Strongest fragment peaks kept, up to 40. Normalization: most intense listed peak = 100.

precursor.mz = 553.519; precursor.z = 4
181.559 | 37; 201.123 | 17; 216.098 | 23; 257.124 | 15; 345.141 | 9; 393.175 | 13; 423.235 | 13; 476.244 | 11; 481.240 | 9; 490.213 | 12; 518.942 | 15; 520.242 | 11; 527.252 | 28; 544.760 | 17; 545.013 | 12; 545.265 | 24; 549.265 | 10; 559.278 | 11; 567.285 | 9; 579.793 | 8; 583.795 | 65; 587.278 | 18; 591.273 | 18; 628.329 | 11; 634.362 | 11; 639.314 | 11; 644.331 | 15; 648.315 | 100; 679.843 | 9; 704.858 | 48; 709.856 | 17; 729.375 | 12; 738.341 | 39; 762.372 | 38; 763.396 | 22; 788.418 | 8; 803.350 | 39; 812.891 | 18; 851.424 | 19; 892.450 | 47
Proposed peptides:
1) K[+57.0215]GESQTDIEITREEDFTR (outside chance)
2) KGE[+57.0215]SQTDIEITREEDFTR (outside chance)
Positional isomers that this scan does not fully resolve.
Measured neutral mass: 2210.047 Da
Peak annotations (top candidate): y(10)²⁺ 648.32; y(9)²⁺ 583.80; y(11)²⁺ 704.86; b(7) 803.35; y(12)²⁺ 762.37; y(8)²⁺ 527.25; internal SQ 216.10; b(5) 587.28; y(13)²⁺ 812.89; y(3) 423.24; b(7)-H2O²⁺ 393.18; y(10)-H2O²⁺ 639.31; parent-NH3⁴⁺ 549.27; internal ESQ 345.14

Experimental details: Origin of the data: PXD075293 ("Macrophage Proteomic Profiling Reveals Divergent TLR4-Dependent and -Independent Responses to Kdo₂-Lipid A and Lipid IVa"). Organism: Mus musculus. Immortalized mouse bone-marrow-derived macrophages were stimulated with hexa-acylated Kdo2-lipid A or tetra-acylated lipid IVa extracellularly, by transfection, or by Pam3CSK4 priming followed by transfection (non-canonical inflammasome stimulation), and profiled by label-free proteomics. These runs are a pilot comparing acyloxyacyl hydrolase (AOAH) knockout and wild-type macrophages under double stimulation with Kdo2-lipid A. The sample: strain: immortalized bone-marrow-derived macrophages (iBMDM); material: cells; genotype: wild type; treatment: Pam3CSK4 priming then transfected Kdo2-lipid A (double stimulation); time: 6 h priming then 24 h transfection. The peptides come from proteins digested with trypsin. The mass spectrometer used was LTQ Orbitrap Elite, with HCD as the fragmentation method.